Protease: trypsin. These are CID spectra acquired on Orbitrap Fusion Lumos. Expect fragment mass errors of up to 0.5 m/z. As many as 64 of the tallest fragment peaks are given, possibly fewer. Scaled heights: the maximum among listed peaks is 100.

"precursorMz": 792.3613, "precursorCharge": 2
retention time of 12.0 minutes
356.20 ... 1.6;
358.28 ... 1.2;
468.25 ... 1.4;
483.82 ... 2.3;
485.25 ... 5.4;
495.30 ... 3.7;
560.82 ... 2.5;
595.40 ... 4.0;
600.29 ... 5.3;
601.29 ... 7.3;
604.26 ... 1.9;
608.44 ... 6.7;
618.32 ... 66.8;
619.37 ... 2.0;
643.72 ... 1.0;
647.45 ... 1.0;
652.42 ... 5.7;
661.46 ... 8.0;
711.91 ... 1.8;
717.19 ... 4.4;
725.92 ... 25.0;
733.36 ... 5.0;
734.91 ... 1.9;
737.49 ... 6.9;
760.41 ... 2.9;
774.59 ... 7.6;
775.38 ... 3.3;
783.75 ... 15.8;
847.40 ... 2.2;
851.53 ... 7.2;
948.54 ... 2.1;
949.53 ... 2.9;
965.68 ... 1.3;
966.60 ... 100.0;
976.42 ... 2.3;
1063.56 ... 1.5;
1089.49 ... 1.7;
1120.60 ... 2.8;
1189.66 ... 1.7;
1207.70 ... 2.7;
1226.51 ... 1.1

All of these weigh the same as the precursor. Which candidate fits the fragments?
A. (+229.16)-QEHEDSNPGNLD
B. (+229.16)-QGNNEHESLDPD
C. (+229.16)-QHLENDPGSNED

C. b and y ions with a match: 3 for A, 5 for B and 20 for C.

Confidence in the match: secure
Interpreted peaks: 966.60 [b6], 618.32 [y6], 725.92 [b11^2], 783.75 [precursor-18^2], 661.46 [b10^2], 601.29 [y6-17], 851.53 [b5], 737.49 [b4], 608.44 [b3], 600.29 [y6-18], 733.36 [y7], 495.30 [b2], 949.53 [b6-17], 1120.60 [b8], 1207.70 [b9], 560.82 [b8^2], 483.82 [b6^2], 976.42 [y9], 847.40 [y8], 948.54 [b6-18], 619.37 [y6+i], 1189.66 [b9-18], 1063.56 [b7], 358.28 [b1]